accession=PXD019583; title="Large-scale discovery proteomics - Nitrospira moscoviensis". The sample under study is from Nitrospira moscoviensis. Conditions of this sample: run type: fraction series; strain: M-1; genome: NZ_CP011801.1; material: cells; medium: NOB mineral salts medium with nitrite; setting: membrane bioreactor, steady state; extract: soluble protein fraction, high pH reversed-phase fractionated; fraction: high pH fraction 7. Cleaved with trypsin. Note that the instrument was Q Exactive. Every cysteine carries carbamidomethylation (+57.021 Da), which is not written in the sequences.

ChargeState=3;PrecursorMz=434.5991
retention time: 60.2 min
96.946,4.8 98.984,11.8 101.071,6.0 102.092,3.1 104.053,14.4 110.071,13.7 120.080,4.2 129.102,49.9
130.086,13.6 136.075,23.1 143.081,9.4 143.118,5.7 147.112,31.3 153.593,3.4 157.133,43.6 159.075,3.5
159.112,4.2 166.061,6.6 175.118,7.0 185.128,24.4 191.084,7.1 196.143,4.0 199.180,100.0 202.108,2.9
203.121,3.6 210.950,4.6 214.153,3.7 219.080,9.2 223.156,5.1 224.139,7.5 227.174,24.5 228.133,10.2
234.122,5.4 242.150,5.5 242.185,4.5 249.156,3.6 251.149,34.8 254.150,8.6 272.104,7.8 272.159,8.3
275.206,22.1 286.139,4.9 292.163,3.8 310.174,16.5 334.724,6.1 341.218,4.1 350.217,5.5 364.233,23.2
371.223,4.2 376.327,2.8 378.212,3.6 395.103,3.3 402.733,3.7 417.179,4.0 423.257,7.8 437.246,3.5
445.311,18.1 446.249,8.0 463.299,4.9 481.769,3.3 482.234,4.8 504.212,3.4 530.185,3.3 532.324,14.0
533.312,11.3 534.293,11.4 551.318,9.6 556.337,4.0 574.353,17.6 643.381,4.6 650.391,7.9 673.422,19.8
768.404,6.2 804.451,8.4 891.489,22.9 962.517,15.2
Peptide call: LILASMVEGIKK
Confidence in the match: near certain
Chemical formula: C59H108N14O16S; Calculated monoisotopic mass: 1300.7788 Da; Precursor error: -2.6 ppm; Matched intensity: 48%; Cleavages seen: 9 of 11; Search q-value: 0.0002; Observed mass: 1300.775 Da; Residues whose order the peaks leave open: G9-I10
What each peak is:
| m/z | ion |
|---|---|
| 147.112 | y1 |
| 275.206 | y2 |
| 445.311 | y4 |
| 223.156 | y4++ |
| 574.353 | y5 |
| 673.422 | y6 |
| 804.451 | y7 |
| 402.733 | y7++ |
| 891.489 | y8 |
| 446.249 | y8++ |
| 962.517 | y9 |
| 481.769 | y9++ |
| 227.174 | b2 |
| 129.102 | y1-H2O |
| 130.086 | y1-NH3 |
| 556.337 | y5-H2O |
| 437.246 | y8-H2O++ |
| 199.180 | a2 |
| 254.150 | int. LAS-H2O |
| 272.159 | int. LAS |
| 286.139 | int. VEG |
| 417.179 | int. MVEG |
| 104.053 | M immonium |